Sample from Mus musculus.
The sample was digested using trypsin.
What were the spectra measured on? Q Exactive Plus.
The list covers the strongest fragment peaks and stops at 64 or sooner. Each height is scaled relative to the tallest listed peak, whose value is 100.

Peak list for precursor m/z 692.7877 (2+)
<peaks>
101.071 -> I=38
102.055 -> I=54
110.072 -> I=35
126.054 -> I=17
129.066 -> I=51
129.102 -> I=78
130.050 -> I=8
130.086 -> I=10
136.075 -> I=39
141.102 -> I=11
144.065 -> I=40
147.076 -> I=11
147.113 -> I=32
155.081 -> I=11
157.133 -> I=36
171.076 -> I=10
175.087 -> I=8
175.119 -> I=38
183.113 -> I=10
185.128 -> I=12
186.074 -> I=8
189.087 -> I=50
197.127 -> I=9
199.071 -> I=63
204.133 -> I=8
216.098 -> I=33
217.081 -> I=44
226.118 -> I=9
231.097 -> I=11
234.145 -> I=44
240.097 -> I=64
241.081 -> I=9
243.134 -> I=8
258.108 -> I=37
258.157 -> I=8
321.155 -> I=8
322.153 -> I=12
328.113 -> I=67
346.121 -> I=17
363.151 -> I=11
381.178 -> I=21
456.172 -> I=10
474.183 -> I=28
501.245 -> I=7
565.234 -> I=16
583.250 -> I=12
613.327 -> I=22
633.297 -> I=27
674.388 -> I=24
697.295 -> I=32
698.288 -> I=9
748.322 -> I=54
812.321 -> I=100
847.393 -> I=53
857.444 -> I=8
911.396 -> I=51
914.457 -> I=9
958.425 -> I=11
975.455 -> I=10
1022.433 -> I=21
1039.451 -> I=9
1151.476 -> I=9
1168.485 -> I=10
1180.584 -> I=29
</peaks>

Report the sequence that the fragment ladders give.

With m/z 692.7877 and charge 2+, the precursor has a neutral mass of 1383.561 Da.

y series, read from the C-terminus, starting from water plus a proton (19.018):
y1 147.113: +128.095 = K
y2 234.145: +87.032 = S
y3 381.178: +147.033 = M(+15.99)
y ion 583.250: +202.072 = a gap, perhaps A + M, or D + S
y ion 697.295: +114.045 = N
y ion 812.321: +115.026 = D
y ion 911.396: +99.075 = V
y ion 1039.451: +128.055 = Q
y ion 1168.485: +129.034 = E
Interval from the last y ion to the full peptide (MH+): 216.08 = a gap, perhaps D + T, or E + S

Here is the b series, read from the N-terminus and starting from a proton (1.007):
b2 217.081: +216.074 = a gap, perhaps D + T, or E + S
b3 346.121: +129.040 = E
b4 474.183: +128.062 = Q

These steps get as far as (216.074 Da)EQVDN(202.072 Da)M[Oxidation]SK, leaving the gaps open.

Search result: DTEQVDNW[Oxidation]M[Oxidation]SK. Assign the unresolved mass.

- DT: calculated 216.075, observed 216.074
- W[Oxidation]: calculated 202.074, observed 202.072
Whole peptide: calculated 1383.561 Da, measured 1383.561.

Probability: 0.90
Fragment matches: immonium Q at 101.071, immonium E at 102.055, y1-H2O at 129.102, y1-NH3 at 130.086, y1 at 147.113, a2 at 189.087, b2-H2O at 199.071, b2 at 217.081, y2 at 234.145, b3-H2O at 328.113, b3 at 346.121, y3 at 381.178, b4-H2O at 456.172, b4 at 474.183, y4-H2O at 565.234, y4 at 583.250, y5-CH4SO at 633.297, y5 at 697.295, y6-CH4SO at 748.322, y6 at 812.321, y7-CH4SO at 847.393, y7 at 911.396, y8-CH4SO at 975.455, y8-NH3 at 1022.433, y8 at 1039.451, y9-NH3 at 1151.476, y9 at 1168.485